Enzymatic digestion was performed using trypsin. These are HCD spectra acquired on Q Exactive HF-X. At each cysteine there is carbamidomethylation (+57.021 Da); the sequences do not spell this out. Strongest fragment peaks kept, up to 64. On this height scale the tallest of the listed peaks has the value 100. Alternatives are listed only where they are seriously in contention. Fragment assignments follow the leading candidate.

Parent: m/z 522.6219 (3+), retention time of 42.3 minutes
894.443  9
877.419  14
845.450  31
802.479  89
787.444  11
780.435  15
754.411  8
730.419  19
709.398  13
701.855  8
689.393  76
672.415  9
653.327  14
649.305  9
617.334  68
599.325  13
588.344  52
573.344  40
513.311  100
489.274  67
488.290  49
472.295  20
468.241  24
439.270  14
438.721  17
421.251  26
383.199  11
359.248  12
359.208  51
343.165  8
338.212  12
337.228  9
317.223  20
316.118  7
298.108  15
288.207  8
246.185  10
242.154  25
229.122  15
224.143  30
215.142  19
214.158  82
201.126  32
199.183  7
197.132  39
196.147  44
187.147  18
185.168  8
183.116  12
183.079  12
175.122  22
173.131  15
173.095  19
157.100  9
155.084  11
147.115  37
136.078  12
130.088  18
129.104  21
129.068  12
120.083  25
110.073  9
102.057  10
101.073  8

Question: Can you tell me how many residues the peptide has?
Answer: 14 residues long.

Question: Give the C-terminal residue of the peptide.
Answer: Arginine (R)

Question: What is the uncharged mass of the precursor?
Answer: 1564.844 Da, from (m/z − 1.00728) × 3.

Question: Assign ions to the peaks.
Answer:
175.12 → y1
359.21 → y3
472.30 → y4
573.34 → y5
672.42 → y6
787.44 → y7
242.15 → b2
894.44 → b8
224.14 → b2-H2O
649.31 → b6-NH3
877.42 → b8-NH3
438.72 → b8-H2O++
101.07 → a1
214.16 → a2
102.06 → imm. E
110.07 → imm. H

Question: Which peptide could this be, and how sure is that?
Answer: QLAHESIDVTLPSR
Est. probability: 0.99
Likely also present: QILTVGDAVK, charge 2, m/z 522.32; its peaks: y1 147.12, y2 246.19, y3 317.22, y5 489.27, y6 588.34, y7 689.39, y8 802.48